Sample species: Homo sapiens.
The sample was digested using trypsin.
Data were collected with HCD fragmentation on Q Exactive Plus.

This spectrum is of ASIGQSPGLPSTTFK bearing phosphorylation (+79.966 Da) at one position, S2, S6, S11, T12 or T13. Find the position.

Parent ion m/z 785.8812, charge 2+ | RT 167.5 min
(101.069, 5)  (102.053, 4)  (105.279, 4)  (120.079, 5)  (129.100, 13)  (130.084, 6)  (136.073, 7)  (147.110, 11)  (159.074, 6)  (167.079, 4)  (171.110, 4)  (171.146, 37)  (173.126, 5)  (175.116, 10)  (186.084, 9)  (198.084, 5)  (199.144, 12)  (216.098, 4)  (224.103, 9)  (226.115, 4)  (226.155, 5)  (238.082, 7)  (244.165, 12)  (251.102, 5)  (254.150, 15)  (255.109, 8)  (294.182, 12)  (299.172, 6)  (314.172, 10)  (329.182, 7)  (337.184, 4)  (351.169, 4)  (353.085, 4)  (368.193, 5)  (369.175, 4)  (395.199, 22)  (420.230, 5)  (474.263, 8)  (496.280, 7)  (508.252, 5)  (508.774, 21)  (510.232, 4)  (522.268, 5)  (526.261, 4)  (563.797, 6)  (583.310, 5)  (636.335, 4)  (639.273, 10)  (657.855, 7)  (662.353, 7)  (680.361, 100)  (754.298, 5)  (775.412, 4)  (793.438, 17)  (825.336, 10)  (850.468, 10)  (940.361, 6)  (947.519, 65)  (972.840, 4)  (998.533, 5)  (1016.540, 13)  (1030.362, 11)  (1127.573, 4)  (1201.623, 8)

The modification is assigned to S6: ASIGQS[Phospho]PGLPSTTFK. The ions b2 at 159.074 and b4 at 329.182 fit S6 and not S2. Localization to S6 is in line with y6 at 680.361, y7 at 793.438 and y9 at 947.519; localization to S11 is not. Localization to S6 is in line with y6 at 680.361, y7 at 793.438 and y9 at 947.519; localization to T12 is not.

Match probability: 0.99
Peak identities: 120.079: imm(F); 130.084: y1-NH3; 147.110: y1; 159.074: b2; 244.165: a3; 254.150: b3-H2O; 294.182: y2; 299.172: int. IGQ; 329.182: b4; 353.085: int. GQS[Phospho]; 474.263: y9 2+; 496.280: y4; 508.774: y10-H3PO4 2+; 526.261: b6-H3PO4; 583.310: y5; 657.855: y13-H3PO4 2+; 662.353: y6-H2O; 680.361: y6; 793.438: y7; 850.468: y8; 947.519: y9; 1016.540: y10-H3PO4; 1201.623: y12-H3PO4